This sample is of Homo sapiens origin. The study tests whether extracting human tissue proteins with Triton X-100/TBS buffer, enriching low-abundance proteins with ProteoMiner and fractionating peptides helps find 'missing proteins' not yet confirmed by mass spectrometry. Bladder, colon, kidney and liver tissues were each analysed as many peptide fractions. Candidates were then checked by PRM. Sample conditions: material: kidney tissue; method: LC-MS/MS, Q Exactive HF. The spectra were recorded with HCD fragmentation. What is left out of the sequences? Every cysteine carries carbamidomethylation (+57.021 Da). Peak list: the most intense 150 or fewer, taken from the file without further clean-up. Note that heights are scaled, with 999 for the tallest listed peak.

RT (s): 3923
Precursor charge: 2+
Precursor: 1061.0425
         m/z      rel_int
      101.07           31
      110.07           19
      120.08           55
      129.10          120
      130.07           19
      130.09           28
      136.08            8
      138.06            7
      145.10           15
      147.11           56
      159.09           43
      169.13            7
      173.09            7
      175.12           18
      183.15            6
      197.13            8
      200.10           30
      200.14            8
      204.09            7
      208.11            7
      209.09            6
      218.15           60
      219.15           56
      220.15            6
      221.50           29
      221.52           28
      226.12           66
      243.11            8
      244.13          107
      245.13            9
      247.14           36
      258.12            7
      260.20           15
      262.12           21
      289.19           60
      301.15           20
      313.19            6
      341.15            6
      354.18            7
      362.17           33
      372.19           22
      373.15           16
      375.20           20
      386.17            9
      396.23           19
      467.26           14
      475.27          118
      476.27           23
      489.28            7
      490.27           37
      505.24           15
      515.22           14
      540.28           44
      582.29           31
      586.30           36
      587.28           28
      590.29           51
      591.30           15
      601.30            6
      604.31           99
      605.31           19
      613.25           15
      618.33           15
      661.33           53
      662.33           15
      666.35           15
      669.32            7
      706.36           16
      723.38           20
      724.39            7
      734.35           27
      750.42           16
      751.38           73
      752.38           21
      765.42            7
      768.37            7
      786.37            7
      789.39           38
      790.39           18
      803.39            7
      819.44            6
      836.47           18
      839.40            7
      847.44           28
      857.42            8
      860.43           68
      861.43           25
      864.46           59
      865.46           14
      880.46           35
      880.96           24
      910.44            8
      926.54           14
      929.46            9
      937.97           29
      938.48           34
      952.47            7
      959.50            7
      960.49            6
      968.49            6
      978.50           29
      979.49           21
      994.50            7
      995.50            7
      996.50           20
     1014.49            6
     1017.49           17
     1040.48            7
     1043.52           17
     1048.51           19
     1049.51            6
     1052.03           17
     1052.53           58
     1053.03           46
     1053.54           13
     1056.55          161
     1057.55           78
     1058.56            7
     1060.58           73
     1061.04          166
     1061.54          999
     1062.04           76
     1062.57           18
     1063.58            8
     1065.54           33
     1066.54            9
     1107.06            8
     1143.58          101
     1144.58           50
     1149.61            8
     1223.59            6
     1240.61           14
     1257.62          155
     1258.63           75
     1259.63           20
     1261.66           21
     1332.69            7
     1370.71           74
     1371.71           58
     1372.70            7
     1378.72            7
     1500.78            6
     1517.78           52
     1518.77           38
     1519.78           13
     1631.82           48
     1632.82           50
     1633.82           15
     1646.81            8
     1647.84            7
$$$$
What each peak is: [(101.07, "imm(Q)"), (120.08, "imm(F)"), (129.10, "y(1)-H2O"), (130.09, "y(1)-NH3"), (147.11, "y(1)"), (159.09, "imm(W)"), (169.13, "PV-CO internal"), (197.13, "PV internal"), (200.10, "AQ internal"), (200.14, "y(2)-H2O"), (218.15, "y(2)"), (219.15, "a(2)"), (220.15, "a(2) isotope"), (244.13, "DK internal"), (245.13, "DK internal isotope"), (247.14, "b(2)"), (258.12, "WA internal"), (262.12, "NF internal"), (289.19, "y(3)"), (362.17, "b(3)"), (373.15, "ADW internal"), (375.20, "NFI internal"), (386.17, "AQAD internal"), (396.23, "PVAQ internal"), (467.26, "PVAQA internal"), (475.27, "y(4)"), (476.27, "y(4) isotope"), (490.27, "b(4)"), (505.24, "DKNF internal"), (582.29, "PVAQAD internal"), (586.30, "b(5)-H2O"), (587.28, "b(5)-NH3"), (590.29, "y(5)"), (591.30, "y(5) isotope"), (604.31, "b(5)"), (605.31, "b(5) isotope"), (661.33, "y(6)"), (662.33, "y(6) isotope"), (723.38, "a(6)"), (724.39, "a(6) isotope"), (734.35, "b(6)-NH3"), (751.38, "b(6)"), (752.38, "b(6) isotope"), (789.39, "y(7)"), (790.39, "y(7) isotope"), (836.47, "a(7)"), (847.44, "b(7)-NH3"), (860.43, "y(8)"), (861.43, "y(8) isotope"), (864.46, "b(7)"), (865.46, "b(7) isotope"), (880.46, "y(16)++"), (880.96, "y(16)++ isotope"), (929.46, "y(17)-NH3++"), (937.97, "y(17)++"), (938.48, "y(17)++ isotope"), (952.47, "b(17)++"), (959.50, "y(9)"), (960.49, "y(9) isotope"), (978.50, "b(8)"), (1048.51, "b(9)-NH3"), (1052.03, "parent-H2O++"), (1052.53, "parent-NH3++"), (1053.03, "parent-NH3++ isotope"), (1053.54, "parent-NH3++ 2nd isotope"), (1056.55, "y(10)"), (1057.55, "y(10) isotope"), (1058.56, "y(10) 2nd isotope"), (1061.04, "parent++"), (1065.54, "b(9)"), (1066.54, "b(9) isotope"), (1143.58, "y(11)"), (1144.58, "y(11) isotope"), (1257.62, "y(12)"), (1258.63, "y(12) isotope"), (1259.63, "y(12) 2nd isotope"), (1261.66, "b(11)"), (1332.69, "b(12)"), (1370.71, "y(13)"), (1371.71, "y(13) isotope"), (1372.70, "y(13) 2nd isotope"), (1517.78, "y(14)"), (1518.77, "y(14) isotope"), (1519.78, "y(14) 2nd isotope"), (1631.82, "y(15)"), (1632.82, "y(15) isotope"), (1633.82, "y(15) 2nd isotope"), (1646.81, "b(15)")]
Best match: FVDKNFINSPVAQADWAAK
Estimated confidence: 99%
Modifications: none
Chemical formula: C98H145N25O28
Precursor error: +0.6 ppm
Intensity explained: 64%
Cleavages seen: 17 of 18
Protein match: Myosin-11 (MYH11, P35749)
Position in protein: 15-33
Order not shown by the fragments: F1-V2